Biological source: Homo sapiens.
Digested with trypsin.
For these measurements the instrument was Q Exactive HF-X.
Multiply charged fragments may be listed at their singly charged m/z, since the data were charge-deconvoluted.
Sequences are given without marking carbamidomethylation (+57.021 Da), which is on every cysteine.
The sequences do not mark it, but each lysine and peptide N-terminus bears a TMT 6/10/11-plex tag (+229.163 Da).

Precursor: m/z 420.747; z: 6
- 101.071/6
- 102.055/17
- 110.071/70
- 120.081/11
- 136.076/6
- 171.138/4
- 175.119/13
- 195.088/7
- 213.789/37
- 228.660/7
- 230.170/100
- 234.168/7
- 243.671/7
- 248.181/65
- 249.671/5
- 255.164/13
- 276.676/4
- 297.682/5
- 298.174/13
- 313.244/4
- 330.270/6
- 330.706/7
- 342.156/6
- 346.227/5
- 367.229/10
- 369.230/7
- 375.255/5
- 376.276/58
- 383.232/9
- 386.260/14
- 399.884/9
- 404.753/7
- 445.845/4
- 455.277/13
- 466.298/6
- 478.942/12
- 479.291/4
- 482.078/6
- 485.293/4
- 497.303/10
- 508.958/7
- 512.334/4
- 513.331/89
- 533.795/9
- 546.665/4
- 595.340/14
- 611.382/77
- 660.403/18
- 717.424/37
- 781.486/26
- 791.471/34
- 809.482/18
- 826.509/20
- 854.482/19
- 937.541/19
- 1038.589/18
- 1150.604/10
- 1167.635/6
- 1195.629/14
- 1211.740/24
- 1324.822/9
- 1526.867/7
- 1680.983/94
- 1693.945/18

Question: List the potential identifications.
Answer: QRPPTQEEIKHGFHK
P(correct): 0.99
Not ruled out: none close

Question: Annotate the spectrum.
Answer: 101.071 [Q immonium] | 102.055 [E immonium] | 110.071 [H immonium] | 120.081 [F immonium] | 195.088 [HG internal] | 230.170 [whole tag] | 297.682 [b3-NH3++] | 330.706 [y3++] | 342.156 [HGF internal] | 376.276 [y1] | 485.293 [y8+++] | 497.303 [b2-NH3] | 513.331 [y2] | 533.795 [b7++] | 611.382 [b3] | 660.403 [y3] | 717.424 [y4] | 781.486 [a5] | 791.471 [b5-H2O] | 809.482 [b5] | 854.482 [y5] | 937.541 [b6] | 1167.635 [a8] | 1195.629 [b8] | 1211.740 [y6] | 1324.822 [y7] | 1693.945 [y10-NH3]

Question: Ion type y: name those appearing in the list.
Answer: y1, y2, y3, y4, y5, y6, y7 and y8.

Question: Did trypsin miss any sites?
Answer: n = 1; after K10.